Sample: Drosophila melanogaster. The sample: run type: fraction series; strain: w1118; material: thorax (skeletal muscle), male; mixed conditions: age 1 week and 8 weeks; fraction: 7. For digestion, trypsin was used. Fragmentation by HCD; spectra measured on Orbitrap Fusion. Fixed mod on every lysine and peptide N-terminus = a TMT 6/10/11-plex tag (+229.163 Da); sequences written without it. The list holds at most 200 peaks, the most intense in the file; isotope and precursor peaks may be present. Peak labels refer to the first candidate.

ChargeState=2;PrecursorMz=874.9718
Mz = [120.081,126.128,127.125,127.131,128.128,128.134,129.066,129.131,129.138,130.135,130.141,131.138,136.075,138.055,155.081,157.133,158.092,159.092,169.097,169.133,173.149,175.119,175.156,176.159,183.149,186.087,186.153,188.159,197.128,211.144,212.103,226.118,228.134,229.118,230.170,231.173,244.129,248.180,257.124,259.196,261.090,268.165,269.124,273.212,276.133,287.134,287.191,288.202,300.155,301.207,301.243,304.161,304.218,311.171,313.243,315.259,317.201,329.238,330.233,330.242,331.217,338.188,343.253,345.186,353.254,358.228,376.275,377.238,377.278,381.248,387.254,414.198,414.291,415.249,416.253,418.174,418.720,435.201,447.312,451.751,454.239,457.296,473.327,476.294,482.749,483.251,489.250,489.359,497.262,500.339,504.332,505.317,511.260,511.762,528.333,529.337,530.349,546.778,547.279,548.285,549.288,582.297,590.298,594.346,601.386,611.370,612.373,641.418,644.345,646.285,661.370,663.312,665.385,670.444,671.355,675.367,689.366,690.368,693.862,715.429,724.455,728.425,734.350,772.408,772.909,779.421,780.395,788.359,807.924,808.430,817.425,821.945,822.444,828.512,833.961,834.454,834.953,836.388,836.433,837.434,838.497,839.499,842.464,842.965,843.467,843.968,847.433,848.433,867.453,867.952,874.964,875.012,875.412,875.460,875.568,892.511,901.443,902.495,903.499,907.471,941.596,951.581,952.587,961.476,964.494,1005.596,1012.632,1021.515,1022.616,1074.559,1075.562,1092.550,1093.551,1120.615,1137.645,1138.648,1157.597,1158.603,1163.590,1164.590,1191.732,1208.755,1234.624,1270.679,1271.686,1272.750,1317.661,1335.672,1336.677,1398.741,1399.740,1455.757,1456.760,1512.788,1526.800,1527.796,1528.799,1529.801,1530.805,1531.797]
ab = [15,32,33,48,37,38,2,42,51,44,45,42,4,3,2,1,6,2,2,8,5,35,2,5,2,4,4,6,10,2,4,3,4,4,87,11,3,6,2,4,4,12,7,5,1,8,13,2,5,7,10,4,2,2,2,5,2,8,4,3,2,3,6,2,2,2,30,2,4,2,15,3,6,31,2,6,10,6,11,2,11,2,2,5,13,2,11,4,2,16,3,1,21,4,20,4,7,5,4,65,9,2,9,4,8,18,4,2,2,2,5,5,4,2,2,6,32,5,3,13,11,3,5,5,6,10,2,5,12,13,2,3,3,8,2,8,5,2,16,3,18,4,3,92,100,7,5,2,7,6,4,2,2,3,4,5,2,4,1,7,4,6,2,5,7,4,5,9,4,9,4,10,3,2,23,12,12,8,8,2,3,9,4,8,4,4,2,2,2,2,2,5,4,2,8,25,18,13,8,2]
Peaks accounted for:
843.467: prec-CH4SO 2+ M+1
842.965: prec-CH4SO 2+
230.170: whole tag
548.285: y4
129.138: tag reporter
127.131: tag reporter
130.141: tag reporter
130.135: tag reporter
131.138: tag reporter
129.131: tag reporter
128.134: tag reporter
128.128: tag reporter
175.119: y1
127.125: tag reporter
126.128: tag reporter
415.249: b2
1137.645: b9-CH4SO
528.333: b3
838.497: b6-CH4SO
611.370: b4-CH4SO
500.339: a3
387.254: a2
287.191: b1
1157.597: y10-CH4SO
1138.648: b9-CH4SO M+1
231.173: whole tag M+1
724.455: b5-CH4SO
549.288: y4 M+1
1074.559: y9
1158.603: y10-CH4SO M+1
1270.679: y11-CH4SO
287.134: y2-NH3
843.968: prec-CH4SO 2+ M+2
951.581: b7-CH4SO
675.367: b4
418.174: y3-NH3
435.201: y3
158.092: y1-NH3
961.476: y8
734.350: y6
300.155: int LAD
663.312: y5
847.433: y7
1022.616: b8-CH4SO
839.499: b6-CH4SO M+1
874.964: prec 2+
1075.562: y9 M+1
612.373: b4-CH4SO M+1
1271.686: y11-CH4SO M+1
529.337: b3 M+1
304.161: y2
902.495: b6
259.196: a1
414.198: int NLAD
875.460: prec 2+ M+1
1317.661: y11-NH3
646.285: y5-NH3
416.253: b2 M+1
1398.741: y12-CH4SO
952.587: b7-CH4SO M+1
848.433: y7 M+1
1399.740: y12-CH4SO M+1
903.499: b6 M+1
Putative peptide: GQLM(ox)LNLADLMER
How sure: probable, 90%
Close rivals: none close
Modified residues: oxidation on M4 | Chemical formula: C71[13C]4H130N19[15N]O23S2 | Theoretical neutral mass: 1747.9164 Da | Bonds covered: 12 of 12